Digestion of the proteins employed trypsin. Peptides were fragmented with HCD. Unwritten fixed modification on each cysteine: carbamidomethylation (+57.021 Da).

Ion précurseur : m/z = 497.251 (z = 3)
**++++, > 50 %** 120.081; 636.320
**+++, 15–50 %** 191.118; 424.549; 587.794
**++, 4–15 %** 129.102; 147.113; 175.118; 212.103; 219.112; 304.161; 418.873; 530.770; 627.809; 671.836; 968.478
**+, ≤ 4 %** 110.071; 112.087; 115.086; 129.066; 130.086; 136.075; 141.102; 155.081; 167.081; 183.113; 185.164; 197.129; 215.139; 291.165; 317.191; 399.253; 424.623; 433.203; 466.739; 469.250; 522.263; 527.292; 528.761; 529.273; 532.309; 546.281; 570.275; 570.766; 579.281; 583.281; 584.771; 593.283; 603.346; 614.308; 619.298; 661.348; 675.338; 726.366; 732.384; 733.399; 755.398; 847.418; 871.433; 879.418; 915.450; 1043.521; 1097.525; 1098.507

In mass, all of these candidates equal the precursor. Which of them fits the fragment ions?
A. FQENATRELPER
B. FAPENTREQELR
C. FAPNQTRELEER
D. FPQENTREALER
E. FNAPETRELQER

FAPNQTRELEER, choice C.

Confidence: 99%
Peak annotations:
mz,ion
112.087,imm(R-NH3)
120.081,imm(F)
175.118,y1
191.118,a2
212.103,internal PN
219.112,b2
304.161,y2
424.549,y10+++
433.203,y3
466.739,y7++
522.263,y8-NH3++
529.273,b9++
530.770,y8++
546.281,y4
579.281,y9-NH3++
587.794,y9++
627.809,y10-NH3++
636.320,y10++
671.836,y11++
915.450,y7-NH3